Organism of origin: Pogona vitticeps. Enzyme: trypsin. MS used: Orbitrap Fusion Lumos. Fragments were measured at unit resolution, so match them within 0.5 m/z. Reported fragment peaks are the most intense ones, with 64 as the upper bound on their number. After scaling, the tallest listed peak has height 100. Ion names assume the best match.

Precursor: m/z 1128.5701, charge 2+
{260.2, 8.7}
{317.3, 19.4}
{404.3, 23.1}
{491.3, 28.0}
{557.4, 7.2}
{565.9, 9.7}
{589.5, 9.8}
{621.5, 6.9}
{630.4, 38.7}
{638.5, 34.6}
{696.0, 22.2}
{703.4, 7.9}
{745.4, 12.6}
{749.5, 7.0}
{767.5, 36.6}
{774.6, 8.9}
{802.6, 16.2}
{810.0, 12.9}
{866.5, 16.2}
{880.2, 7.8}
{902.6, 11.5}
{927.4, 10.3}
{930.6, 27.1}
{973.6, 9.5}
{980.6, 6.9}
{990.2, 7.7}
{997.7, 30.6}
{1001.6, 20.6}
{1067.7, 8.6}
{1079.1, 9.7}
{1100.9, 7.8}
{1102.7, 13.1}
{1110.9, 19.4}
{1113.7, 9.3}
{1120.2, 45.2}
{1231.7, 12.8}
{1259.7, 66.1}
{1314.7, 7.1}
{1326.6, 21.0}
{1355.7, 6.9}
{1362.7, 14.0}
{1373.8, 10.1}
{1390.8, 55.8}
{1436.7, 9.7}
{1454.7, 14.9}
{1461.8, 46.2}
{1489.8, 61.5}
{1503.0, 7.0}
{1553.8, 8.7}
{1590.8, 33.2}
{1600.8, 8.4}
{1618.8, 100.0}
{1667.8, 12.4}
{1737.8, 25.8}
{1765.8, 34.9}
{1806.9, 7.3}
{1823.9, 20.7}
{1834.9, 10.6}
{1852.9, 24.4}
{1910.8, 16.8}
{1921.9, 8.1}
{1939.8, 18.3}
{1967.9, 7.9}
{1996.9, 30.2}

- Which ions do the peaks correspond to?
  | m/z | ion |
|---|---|
| 260.2 | y2 |
| 317.3 | y3 |
| 404.3 | y4 |
| 491.3 | y5 |
| 638.5 | y6 |
| 767.5 | y7 |
| 866.5 | y8 |
| 1326.6 | y12 |
| 1454.7 | y13 |
| 1553.8 | y14 |
| 1667.8 | y15 |
| 1823.9 | y16 |
| 1079.1 | y19^2+ |
| 589.5 | b5 |
| 703.4 | b6 |
| 802.6 | b7 |
| 930.6 | b8 |
| 1001.6 | b9 |
| 565.9 | b10^2+ |
| 1259.7 | b11 |
| 630.4 | b11^2+ |
| 1390.8 | b12 |
| 696.0 | b12^2+ |
| 1489.8 | b13 |
| 745.4 | b13^2+ |
| 1618.8 | b14 |
| 810.0 | b14^2+ |
| 1765.8 | b15 |
| 1852.9 | b16 |
| 1939.8 | b17 |
| 1996.9 | b18 |
| 749.5 | y7-H2O |
| 980.6 | y9-NH3 |
| 1436.7 | y13-H2O |
| 1806.9 | y16-NH3 |
| 1113.7 | b10-NH3 |
| 1373.8 | b12-NH3 |
| 1600.8 | b14-H2O |
| 1834.9 | b16-H2O |
| 1921.9 | b17-H2O |
| 990.2 | b18-H2O^2+ |
| 774.6 | a7 |
| 902.6 | a8 |
| 973.6 | a9 |
| 1102.7 | a10 |
| 1231.7 | a11 |
| 1362.7 | a12 |
| 1737.8 | a15 |
| 997.7 | y9 or y18^2+ |

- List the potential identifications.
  {"VYGLRNVQAEEMVEFSSGLK": "99%"}

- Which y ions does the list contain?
  y2, y3, y4, y5, y6, y7, y8, y12, y13, y14, y15, y16 and y19.